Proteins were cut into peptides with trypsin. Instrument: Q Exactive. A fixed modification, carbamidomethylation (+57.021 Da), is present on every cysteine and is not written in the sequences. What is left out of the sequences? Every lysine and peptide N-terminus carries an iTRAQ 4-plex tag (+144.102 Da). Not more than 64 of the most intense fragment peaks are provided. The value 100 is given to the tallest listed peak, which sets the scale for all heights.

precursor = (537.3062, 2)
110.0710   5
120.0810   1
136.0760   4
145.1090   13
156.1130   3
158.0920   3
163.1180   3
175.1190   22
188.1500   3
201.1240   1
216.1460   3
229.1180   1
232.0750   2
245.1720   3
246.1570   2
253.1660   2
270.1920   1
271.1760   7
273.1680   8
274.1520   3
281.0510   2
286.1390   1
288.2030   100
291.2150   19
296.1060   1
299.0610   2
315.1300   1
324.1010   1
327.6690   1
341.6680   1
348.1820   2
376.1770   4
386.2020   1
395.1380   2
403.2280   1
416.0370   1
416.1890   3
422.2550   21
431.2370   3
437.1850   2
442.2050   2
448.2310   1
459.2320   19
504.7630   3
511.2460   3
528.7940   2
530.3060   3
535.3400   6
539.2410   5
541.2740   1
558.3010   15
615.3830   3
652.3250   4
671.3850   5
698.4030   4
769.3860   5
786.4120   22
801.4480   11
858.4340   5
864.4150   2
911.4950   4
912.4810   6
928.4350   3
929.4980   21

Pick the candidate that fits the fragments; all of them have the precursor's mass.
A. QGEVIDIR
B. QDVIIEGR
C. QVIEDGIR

A; QGEVIDIR. For the b and y ions, the match counts are 10 for A, 3 for B and 5 for C.

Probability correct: 99%
Marked peaks: tag ion = 145.1090, y1-NH3 = 158.0920, y1 = 175.1190, int EV-CO = 201.1240, int EV = 229.1180, a1 = 245.1720, y2-H2O = 270.1920, y2-NH3 = 271.1760, b1 = 273.1680, int GEV = 286.1390, y2 = 288.2030, y3-NH3 = 386.2020, y3 = 403.2280, a3 = 431.2370, b3-NH3 = 442.2050, b3 = 459.2320, precursor-NH3++ = 528.7940, a4 = 530.3060, b4-NH3 = 541.2740, b4 = 558.3010, y5 = 615.3830, b5 = 671.3850, b6-NH3 = 769.3860, b6 = 786.4120, y7 = 801.4480